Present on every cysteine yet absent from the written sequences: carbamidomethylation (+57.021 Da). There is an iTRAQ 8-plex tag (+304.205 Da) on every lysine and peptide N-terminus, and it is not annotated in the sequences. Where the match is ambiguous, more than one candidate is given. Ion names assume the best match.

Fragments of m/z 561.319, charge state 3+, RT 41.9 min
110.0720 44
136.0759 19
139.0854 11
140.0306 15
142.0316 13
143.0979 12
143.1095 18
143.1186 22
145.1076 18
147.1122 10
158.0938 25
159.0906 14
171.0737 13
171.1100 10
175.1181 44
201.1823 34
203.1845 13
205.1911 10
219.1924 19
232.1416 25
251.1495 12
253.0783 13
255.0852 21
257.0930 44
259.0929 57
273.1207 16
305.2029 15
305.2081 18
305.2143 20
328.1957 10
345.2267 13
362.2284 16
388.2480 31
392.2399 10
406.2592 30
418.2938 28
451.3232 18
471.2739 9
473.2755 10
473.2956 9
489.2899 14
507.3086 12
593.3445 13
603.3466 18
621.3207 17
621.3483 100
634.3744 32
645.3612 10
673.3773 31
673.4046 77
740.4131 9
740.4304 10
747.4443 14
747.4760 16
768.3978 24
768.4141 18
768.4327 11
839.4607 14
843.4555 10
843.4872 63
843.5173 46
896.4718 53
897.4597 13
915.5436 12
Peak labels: y(1)-NH3 = 158.0938, y(1) = 175.1181, int SQG = 273.1207, intact tag = 305.2143, y(3)-NH3 = 328.1957, y(3) = 345.2267, b(1) = 406.2592, y(4) = 473.2755, b(2)-H2O = 489.2899, b(2) = 507.3086, a(3) = 593.3445, b(3)-H2O = 603.3466, b(3) = 621.3483, y(6) = 673.4046, b(4) = 768.4141, b(5) = 839.4607, y(8) = 843.5173, b(6) = 896.4718
First choice: TTNFAGILSQGLR
How sure: firm, 99%
Mods: only the fixed ones | Chemical formula: C67[13C]7H124N21[15N]O22 | Theoretical neutral mass: 1680.9466 Da | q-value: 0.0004 | Protein's organism: Felis catus | Measured neutral mass: 1680.935 Da | Residues whose order the peaks leave open: L8-S9, G11-L12

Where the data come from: Derived from Felis catus. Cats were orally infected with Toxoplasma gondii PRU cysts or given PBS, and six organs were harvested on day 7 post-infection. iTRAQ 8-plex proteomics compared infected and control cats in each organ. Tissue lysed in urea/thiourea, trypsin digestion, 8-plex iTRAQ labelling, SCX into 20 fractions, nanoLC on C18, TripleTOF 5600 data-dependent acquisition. Digestion: trypsin. Source instrument: TripleTOF 5600.